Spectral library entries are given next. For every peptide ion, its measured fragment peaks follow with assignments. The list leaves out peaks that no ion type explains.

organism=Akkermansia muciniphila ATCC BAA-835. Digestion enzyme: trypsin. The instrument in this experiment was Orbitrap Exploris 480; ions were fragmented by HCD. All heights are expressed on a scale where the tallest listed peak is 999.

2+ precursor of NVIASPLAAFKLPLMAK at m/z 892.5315
120.081 140 imm. F
129.102 419 y1-H2O
147.113 104 y1
186.124 899 a2
214.119 999 b2
218.151 108 y2
284.197 263 int VIA
327.203 596 b3
398.241 286 b4
485.274 132 b5
559.328 421 y5
650.393 237 y12(2+)
672.413 166 y6
693.912 141 y13(2+)
694.417 155 y13(2+) M+1
785.973 124 y15(2+)
786.478 177 y15(2+) M+1
947.572 141 y8
1018.615 199 y9
1089.643 164 y10
1299.787 645 y12
1386.823 279 y13
1457.859 283 y14
How sure: 0.99

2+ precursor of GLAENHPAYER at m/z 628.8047
110.071 86 imm. H
143.118 188 a2
171.113 156 b2
175.119 113 y1
201.087 50 int AE
224.113 15 int NH-CO
242.150 98 b3
252.109 40 int NH
304.161 30 y2
315.129 22 int AEN
318.160 15 y5(2+)
343.197 18 a4
371.192 25 b4
377.685 14 y6-H2O(2+)
381.152 18 int ENH
386.690 74 y6(2+)
435.201 22 y7-NH3(2+)
443.712 67 y7(2+)
450.198 13 y3-NH3
452.189 27 int AENH
467.224 52 y3
485.234 14 b5
499.723 34 y8-NH3(2+)
508.233 60 y8(2+)
535.239 45 y9-NH3(2+)
538.261 59 y4
543.751 232 y9(2+)
594.299 162 a6
600.298 63 y10(2+)
604.283 19 b6-H2O
605.270 40 b6-NH3
618.288 33 y5-NH3
619.799 49 precursor-H2O(2+)
620.291 211 precursor-NH3(2+)
622.294 175 b6
635.313 999 y5
772.373 235 y6
790.383 18 b8
869.390 23 y7-NH3
886.416 208 y7
953.447 15 b9
997.445 14 y8-H2O
998.434 22 y8-NH3
1015.458 145 y8
1069.469 29 y9-NH3
1082.489 27 b10
1086.494 137 y9
How sure: 0.99

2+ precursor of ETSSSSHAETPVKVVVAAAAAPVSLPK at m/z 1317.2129
244.165 296 y2
284.160 61 int PVS
357.249 76 y3
397.244 53 int PVSL
444.282 180 y4
640.402 675 y6
698.270 62 b7-H2O
711.440 189 y7
716.284 133 b7
782.478 119 y8
787.320 182 b8
853.514 106 y9
890.956 77 b18(2+)
916.364 303 b9
924.550 99 y10
926.473 133 b19(2+)
961.993 223 b20(2+)
988.506 65 b21-H2O(2+)
995.591 130 y11
997.512 357 b21(2+)
999.400 162 b10-H2O
1017.410 417 b10
1028.103 65 y21(2+)
1028.598 103 y21(2+) M+1
1094.655 72 y12
1130.087 70 b24-H2O(2+)
1130.585 115 b24-NH3(2+)
1139.092 60 b24(2+)
1139.592 102 b24(2+) M+1
1186.626 178 b25-H2O(2+)
1187.131 308 b25-NH3(2+)
1193.726 88 y13
1195.625 139 b25(2+)
1213.535 128 b12
1292.797 68 y14
1308.214 460 precursor-H2O(2+)
1308.709 999 precursor-NH3(2+)
1341.631 58 b13
1420.895 47 y15
1539.767 65 b15
1617.013 152 y17
1638.838 49 b16
1718.068 62 y18
1994.037 97 b21
How sure: 0.99

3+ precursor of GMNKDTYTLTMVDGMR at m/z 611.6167
104.053 214 imm. M
136.076 380 imm. Y
161.074 118 a2
175.119 145 y1
187.144 126 int TL-CO
189.069 50 b2
205.100 154 int TM-CO
215.140 64 int TL
233.095 86 int TM
243.145 50 int NK
346.155 49 y3-NH3
363.181 713 y3
447.193 88 b8-H2O(2+)
456.201 52 b8(2+)
461.181 60 y4-NH3
478.208 543 y4
503.737 53 b9-H2O(2+)
546.231 92 b5
554.266 54 b10-H2O(2+)
563.267 66 b10(2+)
577.276 999 y5
605.617 65 precursor-H2O(3+)
629.273 57 b6-H2O
644.305 65 y11(2+)
647.282 187 b6
708.316 746 y6
809.365 976 y7
893.382 242 b8-H2O
904.444 61 y8-H2O
911.393 264 b8
922.443 202 y8
1023.502 54 y9
1024.484 109 b9
1107.519 76 b10-H2O
How sure: 0.99

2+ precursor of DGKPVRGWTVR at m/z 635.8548
112.087 22 imm. R-NH3
157.109 10 y1-H2O
158.092 27 y1-NH3
175.119 395 y1
186.123 30 int GK
257.160 10 y2-NH3
283.139 26 b3-H2O
477.269 44 y8-NH3(2+)
485.782 44 y8(2+)
499.267 11 b9(2+)
549.830 14 y9(2+)
569.828 44 y10-NH3(2+)
578.340 999 y10(2+)
600.322 10 y5-H2O
618.331 102 y5
626.851 81 precursor-H2O(2+)
627.343 235 precursor-NH3(2+)
653.374 16 b6
757.418 12 y6-NH3
953.532 182 y8-NH3
970.552 12 y8
997.528 15 b9
1068.595 54 a10
1096.590 81 b10
How sure: 0.99

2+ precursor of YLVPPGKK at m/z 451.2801
129.102 251 y1-H2O
136.076 356 imm. Y
147.113 66 y1
249.160 592 a2
263.670 61 y5(2+)
277.154 574 b2
283.175 53 int PGK
380.229 96 int PPGK
429.284 151 y4
526.334 999 y5
625.403 421 y6
738.493 56 y7
How sure: 0.99